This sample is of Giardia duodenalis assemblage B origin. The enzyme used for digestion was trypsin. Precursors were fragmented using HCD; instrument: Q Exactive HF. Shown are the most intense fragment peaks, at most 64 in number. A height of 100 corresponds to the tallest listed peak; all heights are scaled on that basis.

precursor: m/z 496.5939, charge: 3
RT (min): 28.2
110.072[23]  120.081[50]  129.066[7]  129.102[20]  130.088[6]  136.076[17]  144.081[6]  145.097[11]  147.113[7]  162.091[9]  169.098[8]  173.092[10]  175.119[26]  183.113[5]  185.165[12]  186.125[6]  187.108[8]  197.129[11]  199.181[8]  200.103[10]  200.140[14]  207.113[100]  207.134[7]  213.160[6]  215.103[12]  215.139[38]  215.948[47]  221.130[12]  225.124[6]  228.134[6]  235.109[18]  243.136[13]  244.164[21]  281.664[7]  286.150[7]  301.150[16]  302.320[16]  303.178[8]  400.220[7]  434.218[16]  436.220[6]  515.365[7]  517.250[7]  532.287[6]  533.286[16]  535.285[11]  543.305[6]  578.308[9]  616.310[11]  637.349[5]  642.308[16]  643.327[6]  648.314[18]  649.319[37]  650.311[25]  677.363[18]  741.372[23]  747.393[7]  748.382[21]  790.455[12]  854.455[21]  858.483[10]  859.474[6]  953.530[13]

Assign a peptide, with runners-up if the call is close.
{"SFTAQVIVM[Oxidation]NHPK": "99%"}

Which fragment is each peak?
207.113	a2
120.081	immonium F
741.372	y6
110.072	immonium H
854.455	y7
244.164	y2
129.102	y1-H2O
235.109	b2
642.308	y5
301.150	internal TAQ
953.530	y8
790.455	y7-CH4SO
616.310	b6-H2O
578.308	y5-CH4SO
147.113	y1
400.220	internal TAQV
517.250	b5-H2O
747.393	b7
130.088	y1-NH3

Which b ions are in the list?
b2 and b7.

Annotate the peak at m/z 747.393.
m/z 747.393 is labelled b7, which refers to the first 7 residues (SFTAQVI), charge 1+.

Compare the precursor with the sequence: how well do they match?
The theoretical m/z is 496.5940, which gives an error of -0.2 ppm.

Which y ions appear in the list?
y1, y2, y5, y6, y7 and y8.